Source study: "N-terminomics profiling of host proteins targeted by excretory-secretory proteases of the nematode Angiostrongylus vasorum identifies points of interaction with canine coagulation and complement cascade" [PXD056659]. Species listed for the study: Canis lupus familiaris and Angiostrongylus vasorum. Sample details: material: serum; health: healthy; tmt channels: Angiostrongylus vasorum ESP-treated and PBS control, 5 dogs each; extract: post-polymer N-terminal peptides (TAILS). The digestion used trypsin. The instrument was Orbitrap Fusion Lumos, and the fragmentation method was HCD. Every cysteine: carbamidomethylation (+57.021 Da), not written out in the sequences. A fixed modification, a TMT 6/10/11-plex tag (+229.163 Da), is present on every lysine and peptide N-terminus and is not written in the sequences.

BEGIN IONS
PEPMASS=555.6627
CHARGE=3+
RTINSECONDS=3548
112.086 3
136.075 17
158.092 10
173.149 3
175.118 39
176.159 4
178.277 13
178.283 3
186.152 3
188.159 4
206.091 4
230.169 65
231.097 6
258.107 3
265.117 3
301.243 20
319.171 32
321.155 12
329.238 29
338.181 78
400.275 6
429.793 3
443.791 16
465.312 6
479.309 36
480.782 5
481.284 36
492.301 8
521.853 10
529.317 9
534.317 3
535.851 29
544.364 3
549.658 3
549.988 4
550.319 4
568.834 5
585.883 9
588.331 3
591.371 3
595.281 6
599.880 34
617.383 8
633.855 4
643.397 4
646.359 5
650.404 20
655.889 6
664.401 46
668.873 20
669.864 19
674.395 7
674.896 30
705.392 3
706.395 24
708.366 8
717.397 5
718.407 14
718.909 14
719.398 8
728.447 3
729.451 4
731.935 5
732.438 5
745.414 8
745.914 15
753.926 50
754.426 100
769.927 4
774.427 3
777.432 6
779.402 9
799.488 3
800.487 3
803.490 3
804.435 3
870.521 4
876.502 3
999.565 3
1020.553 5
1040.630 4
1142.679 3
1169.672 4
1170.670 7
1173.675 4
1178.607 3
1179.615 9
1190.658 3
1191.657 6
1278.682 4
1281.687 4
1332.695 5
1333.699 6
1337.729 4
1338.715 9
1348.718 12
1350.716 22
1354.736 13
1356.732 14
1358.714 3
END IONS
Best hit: VAEKALQEYR
Estimated probability: 99%
Other candidates: none in contention
Modifications: only the fixed ones
Elemental formula: C69[13C]8H127N17[15N]2O21
Intensity explained: 42%
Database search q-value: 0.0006
Order taken from the database: none
Interpreted peaks:
112.086 → imm(R-NH3)
136.075 → imm(Y)
158.092 → y1-NH3
175.118 → y1
230.169 → tag ion
301.243 → a1
321.155 → y2-NH3
329.238 → b1
338.181 → y2
400.275 → b2
443.791 → b4++
479.309 → b5++
529.317 → b3
535.851 → b6++
549.658 → prec-H2O+++
549.988 → prec-NH3+++
550.319 → prec-NH3+++ M+1
568.834 → y7++
591.371 → b7-NH3++
595.281 → y4
599.880 → b7++
655.889 → b8-NH3++
664.401 → b8++
668.873 → y9++
708.366 → y5
779.402 → y6